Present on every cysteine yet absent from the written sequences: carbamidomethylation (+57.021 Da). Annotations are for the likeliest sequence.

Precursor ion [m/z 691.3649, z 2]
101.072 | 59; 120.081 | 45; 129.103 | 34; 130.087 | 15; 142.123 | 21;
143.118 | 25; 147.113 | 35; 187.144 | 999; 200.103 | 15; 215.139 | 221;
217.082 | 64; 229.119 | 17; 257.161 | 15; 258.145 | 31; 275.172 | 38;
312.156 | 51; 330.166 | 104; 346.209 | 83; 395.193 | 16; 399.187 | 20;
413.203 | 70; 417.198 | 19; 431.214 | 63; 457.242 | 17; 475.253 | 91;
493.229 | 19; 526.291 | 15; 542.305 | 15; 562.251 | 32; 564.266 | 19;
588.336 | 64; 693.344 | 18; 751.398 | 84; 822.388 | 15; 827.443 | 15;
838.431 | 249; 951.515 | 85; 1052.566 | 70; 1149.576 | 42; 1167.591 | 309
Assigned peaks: y1 +K = 147.113 | y2 +Q = 275.172 | y3 +A = 346.209 | y4 +E = 475.253 | y5 +I = 588.336 | y6 +Y = 751.398 | y7 +S = 838.431 | y8 +L = 951.515 | y9 +T = 1052.566 | y10 +D = 1167.591 | b2 +TI = 215.139 | b3 +D = 330.166 | b4 +T = 431.214 | y1-H2O = 129.103 | y1-NH3 = 130.087 | y2-H2O = 257.161 | y2-NH3 = 258.145 | y4-H2O = 457.242 | y10-H2O = 1149.576 | b3-H2O = 312.156 | b4-H2O = 413.203 | b5-H2O = 526.291 | a2 = 187.144 | internal AQ = 200.103 | internal DT = 217.082 | internal ID = 229.119 | internal DTLS = 417.198 | internal SYIE = 493.229 | imm(Q) = 101.072
Candidate peptides:
#1 TIDTLSYIEAQK: 99%
Modifications: none; Formula: C61H100N14O22; Calculated monoisotopic mass: 1380.7137 Da; Bonds covered: 10 of 11; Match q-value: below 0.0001; Protein match: Outer membrane protein TolC (tolC, A0A6L9JMY8); Position in protein: 141-152; Taxon: Photorhabdus laumondii; Measured neutral mass: 1380.715 Da

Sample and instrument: The origin of the sample is Photorhabdus laumondii. Enzyme: trypsin. Mass spectrometer used: Q Exactive.